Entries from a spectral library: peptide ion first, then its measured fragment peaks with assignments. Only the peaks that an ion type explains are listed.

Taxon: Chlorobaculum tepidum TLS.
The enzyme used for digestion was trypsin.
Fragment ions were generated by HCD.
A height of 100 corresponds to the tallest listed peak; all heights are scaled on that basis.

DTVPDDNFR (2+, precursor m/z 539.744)
m/z:862.405 | h:5 | label:y7
m/z:763.338 | h:100 | label:y6
m/z:746.311 | h:3 | label:y6-NH3
m/z:745.329 | h:1 | label:y6-H2O
m/z:666.285 | h:18 | label:y5
m/z:589.227 | h:1 | label:internal-PDDNF
m/z:551.258 | h:18 | label:y4
m/z:442.158 | h:1 | label:internal-PDDN
m/z:436.231 | h:12 | label:y3
m/z:431.707 | h:1 | label:y7++
m/z:382.173 | h:24 | label:y6++
m/z:328.114 | h:1 | label:internal-PDD
m/z:322.188 | h:1 | label:y2
m/z:298.140 | h:12 | label:b3-H2O
m/z:217.082 | h:14 | label:b2
m/z:213.087 | h:2 | label:internal-PD
m/z:199.072 | h:18 | label:b2-H2O
m/z:189.087 | h:9 | label:a2
m/z:185.092 | h:1 | label:internal-PD-CO
Match confidence: very strong

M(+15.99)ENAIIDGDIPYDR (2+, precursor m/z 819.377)
m/z:1361.673 | h:13 | label:y12
m/z:1247.626 | h:24 | label:y11
m/z:1176.593 | h:42 | label:y10
m/z:1063.508 | h:98 | label:y9
m/z:950.424 | h:50 | label:y8
m/z:835.396 | h:56 | label:y7
m/z:663.347 | h:100 | label:y5
m/z:645.339 | h:6 | label:y5-H2O
m/z:575.251 | h:14 | label:b5
m/z:550.263 | h:72 | label:y4
m/z:547.255 | h:8 | label:a5
m/z:533.236 | h:19 | label:y4-NH3
m/z:462.165 | h:61 | label:b4
m/z:434.171 | h:6 | label:a4
m/z:398.168 | h:10 | label:b4-CH4SO
m/z:391.128 | h:40 | label:b3
m/z:327.129 | h:8 | label:b3-CH4SO
m/z:326.171 | h:6 | label:internal-DIP
m/z:299.171 | h:10 | label:internal-NAI
m/z:277.085 | h:38 | label:b2
m/z:261.125 | h:6 | label:internal-PY
m/z:259.074 | h:12 | label:b2-H2O
m/z:249.090 | h:11 | label:a2
m/z:213.087 | h:6 | label:b2-CH4SO
Match confidence: very strong